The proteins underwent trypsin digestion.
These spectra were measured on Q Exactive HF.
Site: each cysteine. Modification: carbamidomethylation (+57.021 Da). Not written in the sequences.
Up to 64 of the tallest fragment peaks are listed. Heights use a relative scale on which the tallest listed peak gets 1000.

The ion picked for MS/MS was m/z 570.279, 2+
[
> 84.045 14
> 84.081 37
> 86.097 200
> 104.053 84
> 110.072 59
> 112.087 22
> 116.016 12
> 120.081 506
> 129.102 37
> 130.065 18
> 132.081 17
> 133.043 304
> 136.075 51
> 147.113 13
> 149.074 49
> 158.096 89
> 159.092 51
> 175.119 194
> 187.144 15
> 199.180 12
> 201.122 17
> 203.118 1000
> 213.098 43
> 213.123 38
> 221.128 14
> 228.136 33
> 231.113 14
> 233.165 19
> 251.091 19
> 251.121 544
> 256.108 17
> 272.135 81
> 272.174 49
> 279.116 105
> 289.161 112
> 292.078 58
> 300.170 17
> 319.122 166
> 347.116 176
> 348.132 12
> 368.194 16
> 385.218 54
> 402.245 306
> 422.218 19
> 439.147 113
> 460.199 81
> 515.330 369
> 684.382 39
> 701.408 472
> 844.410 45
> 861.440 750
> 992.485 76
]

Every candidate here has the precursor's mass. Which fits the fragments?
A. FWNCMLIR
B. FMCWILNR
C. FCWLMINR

FMCWILNR (B).

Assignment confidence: 99%
Marked peaks: y1 = 175.12, y2 = 289.16, y3 = 402.25, y4 = 515.33, y5 = 701.41, y6 = 861.44, y7 = 992.49, b2 = 279.12, b3 = 439.15, y2-NH3 = 272.14, y3-NH3 = 385.22, y5-NH3 = 684.38, y6-NH3 = 844.41, a2 = 251.12, int. LN = 228.14, int. WI-CO = 272.17, int. MC = 292.08, int. WI = 300.17, int. CW-CO = 319.12, int. CW = 347.12, int. CWI = 460.20, imm(L/I) = 86.10, imm(M) = 104.05, imm(R-NH3) = 112.09, imm(F) = 120.08, imm(C(cam)) = 133.04, imm(W) = 159.09